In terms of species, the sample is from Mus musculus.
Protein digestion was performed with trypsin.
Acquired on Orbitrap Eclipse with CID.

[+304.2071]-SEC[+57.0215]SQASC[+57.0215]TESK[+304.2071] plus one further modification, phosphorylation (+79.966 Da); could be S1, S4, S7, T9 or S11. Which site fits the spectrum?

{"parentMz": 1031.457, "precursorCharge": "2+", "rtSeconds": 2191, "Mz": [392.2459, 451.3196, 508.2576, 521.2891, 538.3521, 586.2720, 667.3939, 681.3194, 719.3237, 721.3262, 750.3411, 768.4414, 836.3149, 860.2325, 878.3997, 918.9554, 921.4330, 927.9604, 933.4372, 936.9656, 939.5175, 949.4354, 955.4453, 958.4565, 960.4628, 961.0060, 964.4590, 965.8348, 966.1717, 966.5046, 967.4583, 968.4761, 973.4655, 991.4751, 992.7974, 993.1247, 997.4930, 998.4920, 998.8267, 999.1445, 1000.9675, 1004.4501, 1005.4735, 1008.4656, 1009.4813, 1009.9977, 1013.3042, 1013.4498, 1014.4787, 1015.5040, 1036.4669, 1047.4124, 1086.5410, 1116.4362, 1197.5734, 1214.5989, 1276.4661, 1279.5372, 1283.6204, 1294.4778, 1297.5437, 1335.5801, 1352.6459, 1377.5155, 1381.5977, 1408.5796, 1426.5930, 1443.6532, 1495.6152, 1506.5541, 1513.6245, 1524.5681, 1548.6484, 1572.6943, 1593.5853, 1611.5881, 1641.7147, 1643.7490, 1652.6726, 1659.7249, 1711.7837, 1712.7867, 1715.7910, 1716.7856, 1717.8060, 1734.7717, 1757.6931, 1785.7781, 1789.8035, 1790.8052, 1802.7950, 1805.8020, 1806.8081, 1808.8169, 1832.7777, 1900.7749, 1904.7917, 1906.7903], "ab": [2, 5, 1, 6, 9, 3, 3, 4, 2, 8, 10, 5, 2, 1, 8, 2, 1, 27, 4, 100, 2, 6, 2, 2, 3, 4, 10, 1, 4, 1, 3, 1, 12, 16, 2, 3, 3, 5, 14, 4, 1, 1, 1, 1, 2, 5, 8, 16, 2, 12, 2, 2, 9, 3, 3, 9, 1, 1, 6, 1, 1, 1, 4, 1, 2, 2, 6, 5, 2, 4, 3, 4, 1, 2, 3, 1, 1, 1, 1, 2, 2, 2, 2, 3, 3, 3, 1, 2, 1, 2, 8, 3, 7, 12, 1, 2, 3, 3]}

Fits S4, not S1: b1 at 392.2459, b2 at 521.2891 and b3 at 681.3194. The site that agrees with y6 at 1015.5040, y7 at 1086.5410 and y8 at 1214.5989 is S4 and not S7. The ion evidence from y6 at 1015.5040, y7 at 1086.5410 and y8 at 1214.5989 matches a modified S4 and not a modification on T9. S4 carries the modification: [+304.2071]-SEC[+57.0215]S[+79.9663]QASC[+57.0215]TESK[+304.2071].

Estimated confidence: 0.99
Assignments: y6 = 1015.5040, b4-H3PO4 = 750.3411, y2 = 538.3521, y8 = 1214.5989, y7 = 1086.5410, b5-H3PO4 = 878.3997, b10-H3PO4 = 1426.5930, y9-H3PO4 = 1283.6204, b2 = 521.2891, b6-H3PO4 = 949.4354, y4 = 768.4414, y10-H3PO4 = 1443.6532, y1 = 451.3196, b10 = 1524.5681, b3 = 681.3194, b10-H2O = 1506.5541, b11-H2O = 1593.5853, b11-H3PO4 = 1513.6245, y3 = 667.3939, b7-H2O = 1116.4362, y6-H2O = 997.4930, y8-NH3 = 1197.5734, b6 = 1047.4124, y11-H3PO4 = 1572.6943, b7-H3PO4 = 1036.4669, b1 = 392.2459, y9 = 1381.5977, b9-H2O = 1377.5155, b8-H2O = 1276.4661, y6++ = 508.2576, y11-H2O = 1652.6726, b8 = 1294.4778, b11 = 1611.5881, b9-H3PO4 = 1297.5437